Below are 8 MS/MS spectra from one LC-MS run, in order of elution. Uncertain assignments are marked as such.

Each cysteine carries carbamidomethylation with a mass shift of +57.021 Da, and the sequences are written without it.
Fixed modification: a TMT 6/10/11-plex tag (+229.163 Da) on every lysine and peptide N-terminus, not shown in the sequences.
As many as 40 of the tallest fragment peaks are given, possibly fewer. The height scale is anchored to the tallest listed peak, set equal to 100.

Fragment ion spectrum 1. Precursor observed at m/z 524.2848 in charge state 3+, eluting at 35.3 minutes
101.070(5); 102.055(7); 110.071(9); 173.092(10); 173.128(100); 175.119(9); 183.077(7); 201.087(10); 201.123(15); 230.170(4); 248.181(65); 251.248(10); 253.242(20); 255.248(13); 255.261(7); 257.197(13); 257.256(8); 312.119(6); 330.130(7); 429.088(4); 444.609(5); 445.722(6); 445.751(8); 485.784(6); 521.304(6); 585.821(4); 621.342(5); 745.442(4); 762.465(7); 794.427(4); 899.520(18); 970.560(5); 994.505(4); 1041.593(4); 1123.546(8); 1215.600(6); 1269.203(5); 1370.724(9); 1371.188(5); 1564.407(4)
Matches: none found

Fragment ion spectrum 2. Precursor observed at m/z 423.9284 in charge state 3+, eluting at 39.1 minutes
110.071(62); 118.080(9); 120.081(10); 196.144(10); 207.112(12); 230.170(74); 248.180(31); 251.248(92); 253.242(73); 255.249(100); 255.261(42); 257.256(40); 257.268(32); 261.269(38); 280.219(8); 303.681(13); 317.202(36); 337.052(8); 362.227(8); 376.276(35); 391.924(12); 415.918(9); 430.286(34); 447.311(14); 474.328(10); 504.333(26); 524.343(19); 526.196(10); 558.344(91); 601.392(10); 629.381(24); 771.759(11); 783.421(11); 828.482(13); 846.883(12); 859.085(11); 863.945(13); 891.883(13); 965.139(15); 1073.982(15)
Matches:
#1 SLQAHQK | 90%
Assignments: 110.071 -> imm H | 230.170 -> intact tag | 317.202 -> b1 | 376.276 -> y1 | 430.286 -> b2 | 504.333 -> y2 | 558.344 -> b3 | 629.381 -> b4

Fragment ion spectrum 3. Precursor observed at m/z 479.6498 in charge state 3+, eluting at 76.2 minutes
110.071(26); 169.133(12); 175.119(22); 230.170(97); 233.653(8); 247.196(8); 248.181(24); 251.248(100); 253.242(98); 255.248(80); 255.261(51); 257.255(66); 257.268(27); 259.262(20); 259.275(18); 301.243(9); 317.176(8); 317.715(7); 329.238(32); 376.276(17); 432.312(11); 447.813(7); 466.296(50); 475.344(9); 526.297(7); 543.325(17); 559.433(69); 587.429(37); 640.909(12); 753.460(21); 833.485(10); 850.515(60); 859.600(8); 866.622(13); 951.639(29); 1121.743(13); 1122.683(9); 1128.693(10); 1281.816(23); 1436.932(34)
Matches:
#1 KPPAPTVLR | 55%
Assignments: 175.119 -> y1 | 230.170 -> intact tag | 559.433 -> a1 | 587.429 -> b1 | 753.460 -> y7 | 833.485 -> y8-NH3 | 850.515 -> y8 | 1436.932 -> precursor

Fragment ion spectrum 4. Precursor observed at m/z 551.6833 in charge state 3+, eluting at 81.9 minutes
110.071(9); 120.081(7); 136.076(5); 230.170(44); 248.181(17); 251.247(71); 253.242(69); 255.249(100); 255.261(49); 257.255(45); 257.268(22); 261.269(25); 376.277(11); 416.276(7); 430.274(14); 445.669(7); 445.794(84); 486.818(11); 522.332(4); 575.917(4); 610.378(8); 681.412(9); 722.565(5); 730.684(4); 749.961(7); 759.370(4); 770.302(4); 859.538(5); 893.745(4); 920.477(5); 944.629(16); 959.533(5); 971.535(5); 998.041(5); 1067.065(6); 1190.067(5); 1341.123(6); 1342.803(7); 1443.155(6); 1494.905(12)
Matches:
#1 KTGNLASFK | 65%
Assignments: 120.081 -> imm F | 230.170 -> intact tag | 376.277 -> y1 | 430.274 -> b4²⁺ | 486.818 -> b5²⁺ | 522.332 -> b6²⁺ | 610.378 -> y3 | 681.412 -> y4 | 859.538 -> b4

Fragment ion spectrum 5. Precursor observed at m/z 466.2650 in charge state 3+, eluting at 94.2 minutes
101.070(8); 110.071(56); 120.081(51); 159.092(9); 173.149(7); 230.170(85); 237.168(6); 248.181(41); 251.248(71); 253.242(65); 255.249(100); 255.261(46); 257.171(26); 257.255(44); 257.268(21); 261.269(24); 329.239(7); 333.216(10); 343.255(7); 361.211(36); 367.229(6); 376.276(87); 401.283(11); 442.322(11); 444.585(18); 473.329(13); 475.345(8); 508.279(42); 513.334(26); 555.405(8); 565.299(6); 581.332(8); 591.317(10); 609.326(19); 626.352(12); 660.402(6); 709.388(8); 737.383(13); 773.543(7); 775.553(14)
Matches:
#1 MFTQFHK | 95%
Assignments: 101.070 -> imm Q | 110.071 -> imm H | 120.081 -> imm F | 230.170 -> intact tag | 257.171 -> y2²⁺ | 333.216 -> a1 | 361.211 -> b1 | 376.276 -> y1 | 508.279 -> b2 | 513.334 -> y2 | 581.332 -> a3 | 591.317 -> b3-H2O | 609.326 -> b3 | 660.402 -> y3 | 709.388 -> a4 | 737.383 -> b4

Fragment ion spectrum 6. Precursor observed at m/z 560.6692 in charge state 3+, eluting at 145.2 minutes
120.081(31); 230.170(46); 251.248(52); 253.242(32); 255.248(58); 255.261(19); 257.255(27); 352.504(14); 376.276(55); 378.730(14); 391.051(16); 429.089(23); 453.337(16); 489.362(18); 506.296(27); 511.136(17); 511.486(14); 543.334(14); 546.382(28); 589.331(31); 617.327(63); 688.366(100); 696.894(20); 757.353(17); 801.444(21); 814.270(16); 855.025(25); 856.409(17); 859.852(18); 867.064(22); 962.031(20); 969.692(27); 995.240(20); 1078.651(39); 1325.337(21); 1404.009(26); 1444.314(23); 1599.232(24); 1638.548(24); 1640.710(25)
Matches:
#1 AMGQALFSVGLK | 90%
Assignments: 120.081 -> imm F | 230.170 -> intact tag | 376.276 -> y1 | 489.362 -> y2 | 546.382 -> y3 | 589.331 -> a4 | 617.327 -> b4 | 688.366 -> b5 | 801.444 -> b6

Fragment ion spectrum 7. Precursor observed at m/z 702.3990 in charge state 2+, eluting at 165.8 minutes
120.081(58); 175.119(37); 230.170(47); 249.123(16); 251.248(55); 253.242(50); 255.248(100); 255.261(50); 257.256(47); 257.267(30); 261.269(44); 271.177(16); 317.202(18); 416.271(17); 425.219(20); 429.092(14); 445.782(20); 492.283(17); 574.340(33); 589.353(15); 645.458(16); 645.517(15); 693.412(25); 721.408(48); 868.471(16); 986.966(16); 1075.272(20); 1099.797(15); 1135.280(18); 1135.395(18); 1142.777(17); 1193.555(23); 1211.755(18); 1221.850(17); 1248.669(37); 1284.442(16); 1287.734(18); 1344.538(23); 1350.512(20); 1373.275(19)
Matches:
#1 SVTGFFTFLR | 90%
Assignments: 120.081 -> imm F | 175.119 -> y1 | 230.170 -> intact tag | 271.177 -> y2-NH3 | 317.202 -> b1 | 416.271 -> b2 | 574.340 -> b4 | 693.412 -> a5 | 721.408 -> b5 | 868.471 -> b6

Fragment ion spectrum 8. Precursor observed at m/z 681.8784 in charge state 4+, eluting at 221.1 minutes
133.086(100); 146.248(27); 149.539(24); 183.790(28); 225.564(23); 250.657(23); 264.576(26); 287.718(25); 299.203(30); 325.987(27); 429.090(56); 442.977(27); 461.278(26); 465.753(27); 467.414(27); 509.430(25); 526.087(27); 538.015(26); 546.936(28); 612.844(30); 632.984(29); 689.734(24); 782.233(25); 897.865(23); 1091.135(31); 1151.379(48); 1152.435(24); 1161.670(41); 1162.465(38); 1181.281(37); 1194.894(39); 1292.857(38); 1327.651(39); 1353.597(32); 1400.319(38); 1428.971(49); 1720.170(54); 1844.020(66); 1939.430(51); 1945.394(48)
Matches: unidentified

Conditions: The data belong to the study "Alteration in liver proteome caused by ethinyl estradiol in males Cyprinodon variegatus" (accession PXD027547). Source species: Cyprinodon variegatus. Sample details: run type: fraction series; material: liver; sex: male; TMT mix: 5 ethinyl estradiol 100 ng/L pools and 5 solvent control (DMSO) pools; time: 7 days exposure. Protein digestion was performed with trypsin. Instrument used: LTQ Orbitrap Elite.